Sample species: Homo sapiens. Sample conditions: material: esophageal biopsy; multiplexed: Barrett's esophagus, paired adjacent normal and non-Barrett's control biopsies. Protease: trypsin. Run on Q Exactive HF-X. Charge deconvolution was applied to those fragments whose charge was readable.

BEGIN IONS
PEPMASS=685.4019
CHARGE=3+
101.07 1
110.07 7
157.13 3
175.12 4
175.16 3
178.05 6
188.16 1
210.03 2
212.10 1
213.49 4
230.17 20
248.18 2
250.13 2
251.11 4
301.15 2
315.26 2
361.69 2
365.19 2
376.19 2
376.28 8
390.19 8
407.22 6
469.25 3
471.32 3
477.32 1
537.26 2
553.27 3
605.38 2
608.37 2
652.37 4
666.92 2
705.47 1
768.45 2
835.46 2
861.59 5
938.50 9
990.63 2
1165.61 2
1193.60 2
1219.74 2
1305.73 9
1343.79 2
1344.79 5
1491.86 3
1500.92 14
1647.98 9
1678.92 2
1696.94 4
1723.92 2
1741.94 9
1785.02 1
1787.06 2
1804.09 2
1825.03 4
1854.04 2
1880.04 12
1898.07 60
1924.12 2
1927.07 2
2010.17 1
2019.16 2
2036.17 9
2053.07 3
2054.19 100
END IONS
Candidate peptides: {"(+42.01)-AHRFPALTQEQK(+229.16)K(+229.16)": "99%"}
PTMs: acetylation on the N-terminus, a TMT 6/10/11-plex tag on K12 and a TMT 6/10/11-plex tag on K13
Precursor error: +0.0 ppm
Intensity explained: 51%
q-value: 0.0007
Protein match: Fructose-bisphosphate aldolase B (ALDOB, P05062)
Residues: 2-14
Neutral mass: 2053.184 Da
Peak labels: {"imm Q": 101.07, "imm H": 110.07, "intact tag": 230.17, "b2": 251.11, "b6(2+)": 361.69, "y1": 376.28, "b3-NH3": 390.19, "b3": 407.22, "b4-NH3": 537.26, "y7(2+)": 666.92, "b7": 835.46, "y3": 861.59, "y4": 990.63, "a10": 1165.61, "b10": 1193.60, "y6": 1219.74, "y9": 1500.92, "y10": 1647.98, "b12": 1678.92, "y11-NH3": 1787.06, "y11": 1804.09, "y12-NH3": 1924.12, "parent": 2054.19}